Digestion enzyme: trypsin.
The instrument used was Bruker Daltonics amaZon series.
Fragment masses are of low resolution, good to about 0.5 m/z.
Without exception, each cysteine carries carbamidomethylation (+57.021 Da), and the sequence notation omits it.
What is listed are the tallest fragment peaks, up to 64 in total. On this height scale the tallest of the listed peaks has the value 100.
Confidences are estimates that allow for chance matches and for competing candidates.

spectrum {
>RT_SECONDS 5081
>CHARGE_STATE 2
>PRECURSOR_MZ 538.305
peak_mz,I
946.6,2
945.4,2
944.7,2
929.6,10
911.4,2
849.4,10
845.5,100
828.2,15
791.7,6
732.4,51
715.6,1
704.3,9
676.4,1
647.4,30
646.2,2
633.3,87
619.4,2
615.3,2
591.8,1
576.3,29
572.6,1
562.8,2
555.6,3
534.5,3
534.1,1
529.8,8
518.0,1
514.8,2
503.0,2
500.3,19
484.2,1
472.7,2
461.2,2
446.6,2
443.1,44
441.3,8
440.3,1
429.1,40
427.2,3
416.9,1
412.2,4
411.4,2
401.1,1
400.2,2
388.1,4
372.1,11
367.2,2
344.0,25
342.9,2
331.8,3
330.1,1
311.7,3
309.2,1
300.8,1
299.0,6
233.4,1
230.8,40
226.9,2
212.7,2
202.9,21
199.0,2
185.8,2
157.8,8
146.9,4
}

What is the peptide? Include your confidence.
1. MVIVGFGPQK	99%

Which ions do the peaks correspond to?
202.9 is a2 | 230.8 is b2 | 344.0 is b3 | 372.1 is y3 | 412.2 is y4-NH3 | 429.1 is y4 | 443.1 is b4 | 500.3 is b5 | 576.3 is y5 | 619.4 is a6 | 633.3 is y6 | 647.4 is b6 | 704.3 is b7 | 732.4 is y7 | 845.5 is y8 | 929.6 is b9

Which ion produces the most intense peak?
The m/z 845.5 peak is y8, meaning the last 8 residues (IVGFGPQK), charge 1+.

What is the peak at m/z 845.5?
The ion y8 accounts for m/z 845.5: the last 8 residues (IVGFGPQK), charge 1+.

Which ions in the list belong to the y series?
y3, y4, y5, y6, y7 and y8.

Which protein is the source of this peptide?
Had: 6-hydroxycyclohex-1-ene-1-carboxyl-CoA dehydrogenase (had, K0NFR9), residues 287 to 296.